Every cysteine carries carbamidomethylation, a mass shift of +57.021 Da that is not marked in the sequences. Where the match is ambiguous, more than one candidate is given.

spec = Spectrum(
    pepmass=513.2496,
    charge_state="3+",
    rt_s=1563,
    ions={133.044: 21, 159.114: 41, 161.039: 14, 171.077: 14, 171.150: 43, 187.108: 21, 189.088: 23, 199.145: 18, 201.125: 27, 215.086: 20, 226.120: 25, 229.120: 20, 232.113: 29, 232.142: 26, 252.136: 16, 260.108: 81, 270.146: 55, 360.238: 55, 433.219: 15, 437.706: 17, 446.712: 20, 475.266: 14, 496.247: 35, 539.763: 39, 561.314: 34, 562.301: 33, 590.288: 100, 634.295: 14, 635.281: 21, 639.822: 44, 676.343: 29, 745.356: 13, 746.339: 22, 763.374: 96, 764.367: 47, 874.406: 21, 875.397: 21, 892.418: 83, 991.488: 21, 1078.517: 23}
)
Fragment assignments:
y3 360.238
y4 475.266
y5 562.301
y6 676.343
y7 763.374
y8 892.418
y8++ 446.712
y9 991.488
y9++ 496.247
y10 1078.517
y10++ 539.763
y11++ 590.288
y12++ 639.822
b2 260.108
y7-H2O 745.356
y8-H2O 874.406
y8-NH3 875.397
y8-H2O++ 437.706
a1 133.044
a2 232.113
internal SV-CO 159.114
internal TS-H2O 171.077
internal VV-CO 171.150
internal SV 187.108
internal TS 189.088
internal VV 199.145
internal VT 201.125
internal VE 229.120
Call: CVVTSVESNSN[Deamidated]GRK, 99%
PTMs: deamidation on N11
Formula: C60H104N20O25S
Explained intensity: 76%
Measured neutral mass: 1536.727 Da
Residues whose order the peaks leave open: C1-V2, G12-K14

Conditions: Organism: Homo sapiens. Fragmented by HCD.